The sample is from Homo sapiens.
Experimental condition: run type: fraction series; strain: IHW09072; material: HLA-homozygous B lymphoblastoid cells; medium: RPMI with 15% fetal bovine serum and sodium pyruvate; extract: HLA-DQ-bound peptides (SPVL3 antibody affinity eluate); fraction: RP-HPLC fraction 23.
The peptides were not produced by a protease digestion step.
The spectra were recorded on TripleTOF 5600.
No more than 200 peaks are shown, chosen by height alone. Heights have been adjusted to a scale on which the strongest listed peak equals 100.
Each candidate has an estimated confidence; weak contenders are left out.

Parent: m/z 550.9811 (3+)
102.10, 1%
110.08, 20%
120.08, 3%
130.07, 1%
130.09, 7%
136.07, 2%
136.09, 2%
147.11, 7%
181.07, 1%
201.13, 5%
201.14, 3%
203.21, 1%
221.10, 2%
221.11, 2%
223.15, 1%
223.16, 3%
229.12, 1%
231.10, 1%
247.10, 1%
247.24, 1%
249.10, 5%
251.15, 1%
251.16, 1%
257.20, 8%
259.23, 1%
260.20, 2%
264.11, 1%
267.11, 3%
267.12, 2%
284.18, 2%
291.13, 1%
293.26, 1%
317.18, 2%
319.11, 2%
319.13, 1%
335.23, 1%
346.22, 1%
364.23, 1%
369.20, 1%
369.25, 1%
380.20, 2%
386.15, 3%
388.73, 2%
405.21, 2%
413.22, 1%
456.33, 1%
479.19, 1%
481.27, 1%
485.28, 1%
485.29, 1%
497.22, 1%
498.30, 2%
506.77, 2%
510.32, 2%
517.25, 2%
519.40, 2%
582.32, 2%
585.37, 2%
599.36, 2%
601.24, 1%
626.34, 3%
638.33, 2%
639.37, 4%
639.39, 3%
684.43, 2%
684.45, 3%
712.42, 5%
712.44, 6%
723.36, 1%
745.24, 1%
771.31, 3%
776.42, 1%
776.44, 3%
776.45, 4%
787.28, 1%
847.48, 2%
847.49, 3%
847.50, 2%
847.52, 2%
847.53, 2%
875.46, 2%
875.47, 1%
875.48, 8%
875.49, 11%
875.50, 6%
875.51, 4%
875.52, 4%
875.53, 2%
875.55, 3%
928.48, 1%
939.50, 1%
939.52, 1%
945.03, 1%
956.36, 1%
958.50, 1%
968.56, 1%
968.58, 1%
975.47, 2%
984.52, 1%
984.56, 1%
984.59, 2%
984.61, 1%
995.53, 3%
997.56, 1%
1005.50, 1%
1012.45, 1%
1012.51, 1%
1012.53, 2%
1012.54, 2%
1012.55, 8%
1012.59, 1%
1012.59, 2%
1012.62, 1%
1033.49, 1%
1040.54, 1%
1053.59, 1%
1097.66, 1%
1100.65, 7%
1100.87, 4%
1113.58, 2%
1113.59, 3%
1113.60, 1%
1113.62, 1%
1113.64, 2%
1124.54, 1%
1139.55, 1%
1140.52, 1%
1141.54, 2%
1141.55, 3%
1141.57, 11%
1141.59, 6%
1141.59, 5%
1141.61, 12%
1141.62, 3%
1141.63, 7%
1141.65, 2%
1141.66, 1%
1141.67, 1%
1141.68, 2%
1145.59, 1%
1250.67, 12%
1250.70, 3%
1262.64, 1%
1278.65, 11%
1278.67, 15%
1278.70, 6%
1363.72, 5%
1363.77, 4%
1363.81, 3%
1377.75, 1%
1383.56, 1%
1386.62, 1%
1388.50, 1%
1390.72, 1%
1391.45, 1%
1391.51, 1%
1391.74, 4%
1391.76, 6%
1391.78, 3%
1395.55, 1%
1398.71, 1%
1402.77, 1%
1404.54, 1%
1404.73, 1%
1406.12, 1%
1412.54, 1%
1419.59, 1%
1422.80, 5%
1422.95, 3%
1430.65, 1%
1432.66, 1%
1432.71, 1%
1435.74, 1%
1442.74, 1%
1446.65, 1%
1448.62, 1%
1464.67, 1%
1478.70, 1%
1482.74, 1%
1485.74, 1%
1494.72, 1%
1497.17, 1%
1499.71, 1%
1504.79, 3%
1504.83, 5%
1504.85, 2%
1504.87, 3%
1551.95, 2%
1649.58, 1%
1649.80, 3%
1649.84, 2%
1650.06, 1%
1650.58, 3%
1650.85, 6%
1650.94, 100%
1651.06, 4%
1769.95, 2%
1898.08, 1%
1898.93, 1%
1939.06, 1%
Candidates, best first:
1. DILRTLYHEHIIK (confidence 0.99)
Modifications: none
Elemental formula: C76H123N21O20
Share of listed intensity explained: 36%
Backbone bonds with an ion: 10 of 12
Species: Homo sapiens
Measured neutral mass: 1649.921 Da
Fragment ions: 136.07 is immonium Y | 147.11 is y1 | 229.12 is b2 | 260.20 is y2 | 388.73 is y6^2 | 498.30 is b4 | 506.77 is b8^2 | 582.32 is b5-17 | 599.36 is b5 | 639.39 is y5 | 712.44 is b6 | 776.44 is y6 | 847.50 is a7 | 875.50 is b7 | 939.50 is y7 | 984.56 is a8 | 995.53 is b8-17 | 1012.55 is b8 | 1113.60 is a9 | 1141.61 is b9 | 1250.67 is a10 | 1278.65 is b10 | 1391.74 is b11 | 1422.80 is y11 | 1504.83 is b12 | 1650.94 is prec